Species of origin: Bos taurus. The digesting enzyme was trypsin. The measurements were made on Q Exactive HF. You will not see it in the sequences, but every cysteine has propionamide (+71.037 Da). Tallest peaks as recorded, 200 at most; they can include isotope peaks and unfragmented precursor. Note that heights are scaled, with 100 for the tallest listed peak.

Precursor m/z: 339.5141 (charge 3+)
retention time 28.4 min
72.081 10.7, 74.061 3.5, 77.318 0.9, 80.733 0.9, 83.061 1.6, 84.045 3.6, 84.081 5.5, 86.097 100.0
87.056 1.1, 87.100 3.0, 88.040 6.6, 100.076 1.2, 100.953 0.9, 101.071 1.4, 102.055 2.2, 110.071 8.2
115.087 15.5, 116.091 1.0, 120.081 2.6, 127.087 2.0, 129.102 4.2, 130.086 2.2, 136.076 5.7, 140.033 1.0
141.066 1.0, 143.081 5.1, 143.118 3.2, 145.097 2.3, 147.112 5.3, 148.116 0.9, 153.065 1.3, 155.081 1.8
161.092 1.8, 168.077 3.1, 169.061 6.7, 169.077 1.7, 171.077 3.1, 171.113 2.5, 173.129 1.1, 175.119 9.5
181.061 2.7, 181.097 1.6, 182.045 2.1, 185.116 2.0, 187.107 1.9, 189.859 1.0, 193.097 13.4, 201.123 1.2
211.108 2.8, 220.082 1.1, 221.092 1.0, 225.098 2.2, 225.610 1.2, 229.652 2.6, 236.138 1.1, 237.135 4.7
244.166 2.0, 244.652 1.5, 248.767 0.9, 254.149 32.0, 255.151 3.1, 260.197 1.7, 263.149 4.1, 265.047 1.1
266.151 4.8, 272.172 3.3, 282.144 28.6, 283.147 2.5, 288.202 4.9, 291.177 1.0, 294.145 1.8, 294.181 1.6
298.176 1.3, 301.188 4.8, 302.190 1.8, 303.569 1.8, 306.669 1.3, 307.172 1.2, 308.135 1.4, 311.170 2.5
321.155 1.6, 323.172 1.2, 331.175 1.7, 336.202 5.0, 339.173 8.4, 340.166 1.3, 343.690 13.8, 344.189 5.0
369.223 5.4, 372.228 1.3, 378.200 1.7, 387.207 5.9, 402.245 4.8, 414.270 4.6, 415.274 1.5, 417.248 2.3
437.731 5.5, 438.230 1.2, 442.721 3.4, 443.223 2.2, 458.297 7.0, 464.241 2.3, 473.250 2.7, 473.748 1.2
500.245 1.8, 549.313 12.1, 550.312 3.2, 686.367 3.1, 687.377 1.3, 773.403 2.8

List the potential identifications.
AATSHFNIR
Assignment confidence: 99%

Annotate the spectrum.
74.061 = imm T; 86.097 = imm L/I; 87.056 = imm N; 87.100 = imm L/I 13C; 110.071 = imm H; 115.087 = a2; 116.091 = a2 13C; 120.081 = imm F; 143.081 = b2; 175.119 = y1; 225.098 = internal SH; 225.610 = b5-H2O^2; 288.202 = y2; 343.690 = y5^2; 344.189 = y5^2 13C; 378.200 = y6-H2O^2; 387.207 = y6^2; 402.245 = y3; 437.731 = y7^2; 438.230 = y7^2 13C; 464.241 = y8-H2O^2; 473.250 = y8^2; 473.748 = y8^2 13C; 549.313 = y4; 550.312 = y4 13C; 686.367 = y5; 773.403 = y6

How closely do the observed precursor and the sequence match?
The calculated m/z equals 339.5139; accordingly, the error equals +0.5 ppm.

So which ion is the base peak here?
Ion: imm L/I. m/z: 86.097. Corresponds to the immonium ion of leucine or isoleucine.

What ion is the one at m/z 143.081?
m/z 143.081 represents b2, namely the first 2 residues (AA), charge 1+.